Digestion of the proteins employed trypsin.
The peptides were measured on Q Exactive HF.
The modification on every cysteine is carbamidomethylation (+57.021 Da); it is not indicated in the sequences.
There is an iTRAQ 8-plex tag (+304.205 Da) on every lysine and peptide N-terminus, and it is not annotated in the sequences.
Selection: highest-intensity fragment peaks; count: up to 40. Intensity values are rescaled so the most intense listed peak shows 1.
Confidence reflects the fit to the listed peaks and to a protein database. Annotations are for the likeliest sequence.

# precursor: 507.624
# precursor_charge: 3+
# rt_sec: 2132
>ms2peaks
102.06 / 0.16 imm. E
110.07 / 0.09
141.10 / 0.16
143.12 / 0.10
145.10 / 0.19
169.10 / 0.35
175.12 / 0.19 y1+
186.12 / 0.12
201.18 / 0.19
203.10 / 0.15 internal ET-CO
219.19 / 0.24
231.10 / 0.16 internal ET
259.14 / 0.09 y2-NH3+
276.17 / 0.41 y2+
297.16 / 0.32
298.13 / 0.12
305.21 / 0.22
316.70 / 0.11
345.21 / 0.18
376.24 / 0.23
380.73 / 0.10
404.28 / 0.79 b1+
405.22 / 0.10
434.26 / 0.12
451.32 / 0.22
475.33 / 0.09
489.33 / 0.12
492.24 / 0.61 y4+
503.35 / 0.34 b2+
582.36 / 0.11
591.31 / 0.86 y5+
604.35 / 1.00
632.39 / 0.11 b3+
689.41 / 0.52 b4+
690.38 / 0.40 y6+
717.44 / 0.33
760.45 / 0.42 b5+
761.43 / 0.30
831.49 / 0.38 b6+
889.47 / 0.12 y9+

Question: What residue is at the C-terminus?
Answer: R, that is, arginine.

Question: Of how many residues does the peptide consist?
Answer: 12 amino acid residues.

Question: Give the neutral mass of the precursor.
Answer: Result 1519.850 Da; calc: (m/z − 1.00728) × 3.

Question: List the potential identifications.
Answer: VVEGAAVVSETR (prob. 0.99)